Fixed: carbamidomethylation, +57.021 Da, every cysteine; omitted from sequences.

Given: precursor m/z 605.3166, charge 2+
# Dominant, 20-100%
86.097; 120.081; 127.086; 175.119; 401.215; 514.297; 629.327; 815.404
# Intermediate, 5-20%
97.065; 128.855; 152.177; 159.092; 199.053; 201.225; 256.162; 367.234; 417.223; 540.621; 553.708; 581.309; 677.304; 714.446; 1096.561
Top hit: [Gln->pyro-Glu]-QAVLWDLPER (confident)
Formula: C56H84N14O16
Intensity explained: 68%
Backbone bonds with an ion: 5 of 9
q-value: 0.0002
Fragment ions: immonium L/I 86.10, immonium W 159.09, y1 175.12, y3 401.22, y4 514.30, b5 581.31, y5 629.33, y6 815.40

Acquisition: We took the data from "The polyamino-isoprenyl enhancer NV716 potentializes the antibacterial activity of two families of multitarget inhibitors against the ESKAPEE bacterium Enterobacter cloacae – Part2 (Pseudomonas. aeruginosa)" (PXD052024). This one is from Pseudomonas aeruginosa BWHPSA046. Conditions of this sample: strain: PAO1; material: total cell lysate; extract: streptavidin enrichment of desthiobiotin-clicked proteins. The protease here was trypsin. The measurements were made on Q Exactive Plus. Note that fragments of known charge are reported as if singly charged.